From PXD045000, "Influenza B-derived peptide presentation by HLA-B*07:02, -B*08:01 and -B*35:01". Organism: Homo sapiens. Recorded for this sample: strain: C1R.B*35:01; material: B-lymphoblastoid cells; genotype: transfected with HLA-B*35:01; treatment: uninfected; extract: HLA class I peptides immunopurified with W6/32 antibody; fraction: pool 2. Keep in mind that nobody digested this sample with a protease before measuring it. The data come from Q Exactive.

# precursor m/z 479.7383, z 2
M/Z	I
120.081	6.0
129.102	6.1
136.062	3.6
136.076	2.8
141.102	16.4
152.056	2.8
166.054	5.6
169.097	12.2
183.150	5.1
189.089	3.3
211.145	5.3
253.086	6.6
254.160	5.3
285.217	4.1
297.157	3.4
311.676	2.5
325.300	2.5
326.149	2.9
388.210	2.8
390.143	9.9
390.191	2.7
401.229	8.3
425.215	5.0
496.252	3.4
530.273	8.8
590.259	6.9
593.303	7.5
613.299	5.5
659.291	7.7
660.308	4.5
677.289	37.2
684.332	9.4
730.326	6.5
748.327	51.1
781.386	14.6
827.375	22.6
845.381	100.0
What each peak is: 141.102 int PA-CO; 166.054 y1; 169.097 int PA; 183.150 a2; 211.145 b2; 253.086 y2; 388.210 b8-H2O++; 390.143 y3; 425.215 int SSLH; 590.259 y5; 593.303 int PASSLH; 659.291 y6-H2O; 677.289 y6; 684.332 y7-CH4SO; 730.326 y7-H2O; 748.327 y7; 781.386 y8-CH4SO; 827.375 y8-H2O; 845.381 y8
ID: IPASSLHSM[Oxidation]
Certainty: almost certain
Also possible: -
Chemical formula: C40H67N11O14S
Theoretical neutral mass: 957.4590 Da
Intensity explained: 81%
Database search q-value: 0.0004
Protein match: E3 ubiquitin-protein ligase RFWD3 (RFWD3, Q6PCD5)
Location: 112-120
Organism: Homo sapiens